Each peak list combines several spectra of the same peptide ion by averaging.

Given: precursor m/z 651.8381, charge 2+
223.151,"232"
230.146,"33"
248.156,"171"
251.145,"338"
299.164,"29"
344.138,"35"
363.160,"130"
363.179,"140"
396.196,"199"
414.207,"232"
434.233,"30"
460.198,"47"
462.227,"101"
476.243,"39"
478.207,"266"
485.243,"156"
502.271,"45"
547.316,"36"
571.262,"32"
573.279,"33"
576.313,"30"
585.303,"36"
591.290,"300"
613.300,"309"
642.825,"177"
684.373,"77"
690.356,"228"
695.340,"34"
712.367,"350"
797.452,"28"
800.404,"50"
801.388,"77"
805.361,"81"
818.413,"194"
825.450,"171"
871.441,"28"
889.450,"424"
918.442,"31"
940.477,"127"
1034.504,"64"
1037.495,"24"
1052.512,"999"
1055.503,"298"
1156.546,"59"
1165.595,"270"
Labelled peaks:
  223.151 a_2
  230.146 y_2-H2O
  248.156 y_2
  251.145 b_2
  299.164 int(AQV)
  344.138 int(IDD)
  363.160 int(YAQ)
  363.179 y_3
  396.196 b_3-H2O
  414.207 b_3
  460.198 y_4-H2O
  462.227 b_8-NH3++
  476.243 int(LYAQ)
  478.207 y_4
  485.243 b_4
  573.279 y_5-H2O
  585.303 a_5
  591.290 y_5
  613.300 b_5
  642.825 precursor-H2O++
  684.373 a_6
  690.356 y_6
  695.340 b_6-NH3
  712.367 b_6
  797.452 a_7
  800.404 y_7-H2O
  801.388 y_7-NH3
  818.413 y_7
  825.450 b_7
  871.441 y_8-H2O
  889.450 y_8
  940.477 b_8
  1034.504 y_9-H2O
  1037.495 b_9-H2O
  1052.512 y_9
  1055.503 b_9
  1156.546 b_10
  1165.595 y_10
Proposed peptide: HLYAQVIDDTK
Certainty: very high, 99%
Modifications: none; Calculated mass: 1301.6616 Da; Explained intensity: 96%; Order not fixed by the main ion series: none

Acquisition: The biological source of the sample is Zea mays. Precursors were fragmented using CID.